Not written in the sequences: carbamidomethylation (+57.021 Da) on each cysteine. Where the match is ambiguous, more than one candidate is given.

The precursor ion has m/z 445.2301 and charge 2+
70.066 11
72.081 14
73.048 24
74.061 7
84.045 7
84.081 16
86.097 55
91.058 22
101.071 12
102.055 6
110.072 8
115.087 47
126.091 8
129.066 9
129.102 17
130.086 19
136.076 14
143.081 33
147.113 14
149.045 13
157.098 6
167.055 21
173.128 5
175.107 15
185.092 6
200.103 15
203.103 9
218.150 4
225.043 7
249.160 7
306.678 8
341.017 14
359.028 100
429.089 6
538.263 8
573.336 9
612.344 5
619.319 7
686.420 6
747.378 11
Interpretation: AAGASWQAK
Chance of being right: 99%
PTMs: none
Molecular formula: C39H60N12O12
Calculated monoisotopic mass: 888.4454 Da
Explained intensity: 33%
Backbone bonds with an ion: 5 of 8
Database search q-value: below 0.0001
From protein: Retinal-specific phospholipid-transporting ATPase ABCA4 (Abca4, O35600)
Species: Mus musculus
Order not fixed by the main ion series: S5-Q7
Peak assignments: y1 = 147.113, y2 = 218.150, y5 = 619.319, y7 = 747.378, b2 = 143.081, b3 = 200.103, y1-H2O = 129.102, y1-NH3 = 130.086, a2 = 115.087, imm Q-NH3 = 84.045, imm K-NH3 = 84.081, imm Q = 101.071

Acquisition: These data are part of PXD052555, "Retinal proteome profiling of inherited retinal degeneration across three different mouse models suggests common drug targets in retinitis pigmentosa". Taxon: Mus musculus. Sample details: material: retina; genotype: wild type; health: healthy; time: postnatal day 38; setting: dark rearing to postnatal day 28, then cyclic light rearing for 9 days; sex: female. The proteins underwent trypsin digestion. Acquired on Q Exactive with HCD.